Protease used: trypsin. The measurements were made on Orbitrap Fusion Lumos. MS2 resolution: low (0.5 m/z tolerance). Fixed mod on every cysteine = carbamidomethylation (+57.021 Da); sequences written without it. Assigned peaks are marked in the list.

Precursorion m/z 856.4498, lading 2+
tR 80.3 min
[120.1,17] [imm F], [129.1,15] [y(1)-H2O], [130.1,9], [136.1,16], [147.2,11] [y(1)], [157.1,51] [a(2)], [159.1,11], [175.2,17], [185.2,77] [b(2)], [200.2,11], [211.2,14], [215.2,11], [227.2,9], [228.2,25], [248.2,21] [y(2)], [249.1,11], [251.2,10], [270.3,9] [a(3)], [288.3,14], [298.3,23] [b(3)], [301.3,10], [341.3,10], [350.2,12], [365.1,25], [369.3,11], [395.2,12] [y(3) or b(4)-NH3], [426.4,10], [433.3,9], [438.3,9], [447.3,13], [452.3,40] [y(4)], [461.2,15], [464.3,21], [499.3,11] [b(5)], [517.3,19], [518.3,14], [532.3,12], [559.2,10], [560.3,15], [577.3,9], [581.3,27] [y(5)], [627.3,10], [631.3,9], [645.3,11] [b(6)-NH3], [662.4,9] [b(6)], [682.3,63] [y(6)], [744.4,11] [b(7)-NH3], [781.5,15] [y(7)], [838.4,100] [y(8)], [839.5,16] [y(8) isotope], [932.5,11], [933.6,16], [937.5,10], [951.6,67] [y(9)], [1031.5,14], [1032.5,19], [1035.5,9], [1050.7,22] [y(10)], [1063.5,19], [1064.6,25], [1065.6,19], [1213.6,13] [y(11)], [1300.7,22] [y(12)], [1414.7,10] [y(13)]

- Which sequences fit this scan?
  ALLNSM[+31.9898]VIGVTEGFTK
Confidence in the match: 90%

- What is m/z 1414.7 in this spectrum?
  The signal at m/z 1414.7 is annotated y(13): the last 13 residues (NSMVIGVTEGFTK), charge 1+.

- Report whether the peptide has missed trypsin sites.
  Missed sites: 0.

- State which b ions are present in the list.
  b2, b3, b5 and b6.